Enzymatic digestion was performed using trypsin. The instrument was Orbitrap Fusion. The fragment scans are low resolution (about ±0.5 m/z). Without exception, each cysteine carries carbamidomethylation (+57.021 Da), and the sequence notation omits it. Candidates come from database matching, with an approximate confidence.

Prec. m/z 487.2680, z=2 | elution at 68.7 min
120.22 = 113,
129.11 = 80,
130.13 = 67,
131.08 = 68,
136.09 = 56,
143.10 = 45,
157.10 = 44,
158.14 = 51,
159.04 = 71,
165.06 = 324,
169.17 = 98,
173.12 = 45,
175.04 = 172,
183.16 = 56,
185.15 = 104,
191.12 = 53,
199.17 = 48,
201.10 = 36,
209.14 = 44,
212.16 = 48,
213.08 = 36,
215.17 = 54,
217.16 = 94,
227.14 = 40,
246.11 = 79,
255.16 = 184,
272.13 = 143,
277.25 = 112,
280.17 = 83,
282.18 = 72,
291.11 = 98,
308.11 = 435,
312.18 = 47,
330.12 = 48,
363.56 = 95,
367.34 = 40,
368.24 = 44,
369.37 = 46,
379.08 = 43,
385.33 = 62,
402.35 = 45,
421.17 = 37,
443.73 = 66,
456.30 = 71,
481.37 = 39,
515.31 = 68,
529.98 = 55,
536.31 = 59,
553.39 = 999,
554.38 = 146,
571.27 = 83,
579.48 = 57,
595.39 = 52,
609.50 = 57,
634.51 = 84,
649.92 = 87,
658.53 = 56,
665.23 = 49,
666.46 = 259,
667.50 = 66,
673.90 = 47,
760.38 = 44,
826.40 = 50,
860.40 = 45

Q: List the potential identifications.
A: FCIPAIPR
Probability: 99%

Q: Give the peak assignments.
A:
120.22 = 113 [?],
129.11 = 80 [?],
130.13 = 67 [?],
131.08 = 68 [?],
136.09 = 56 [?],
143.10 = 45 [?],
157.10 = 44 [y1-H2O],
158.14 = 51 [y1-NH3],
159.04 = 71 [?],
165.06 = 324 [?],
169.17 = 98 [?],
173.12 = 45 [?],
175.04 = 172 [y1],
183.16 = 56 [?],
185.15 = 104 [?],
191.12 = 53 [?],
199.17 = 48 [?],
201.10 = 36 [?],
209.14 = 44 [?],
212.16 = 48 [?],
213.08 = 36 [?],
215.17 = 54 [?],
217.16 = 94 [?],
227.14 = 40 [?],
246.11 = 79 [?],
255.16 = 184 [y2-NH3],
272.13 = 143 [y2],
277.25 = 112 [y5++],
280.17 = 83 [a2],
282.18 = 72 [?],
291.11 = 98 [b2-NH3],
308.11 = 435 [b2],
312.18 = 47 [?],
330.12 = 48 [?],
363.56 = 95 [?],
367.34 = 40 [y3-H2O],
368.24 = 44 [y3-NH3],
369.37 = 46 [?],
379.08 = 43 [?],
385.33 = 62 [y3],
402.35 = 45 [?],
421.17 = 37 [b3],
443.73 = 66 [?],
456.30 = 71 [y4],
481.37 = 39 [?],
515.31 = 68 [?],
529.98 = 55 [?],
536.31 = 59 [y5-NH3],
553.39 = 999 [y5],
554.38 = 146 [y5 13C],
571.27 = 83 [b5-H2O],
579.48 = 57 [?],
595.39 = 52 [?],
609.50 = 57 [?],
634.51 = 84 [?],
649.92 = 87 [?],
658.53 = 56 [?],
665.23 = 49 [?],
666.46 = 259 [y6],
667.50 = 66 [y6 13C],
673.90 = 47 [?],
760.38 = 44 [?],
826.40 = 50 [y7],
860.40 = 45 [?]

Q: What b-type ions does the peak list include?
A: b2 and b3.

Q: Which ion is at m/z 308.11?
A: The m/z 308.11 peak is b2, meaning the first 2 residues (FC), charge 1+.

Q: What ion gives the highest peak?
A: Ion y5 is the peak at m/z 553.39: the last 5 residues (PAIPR), charge 1+.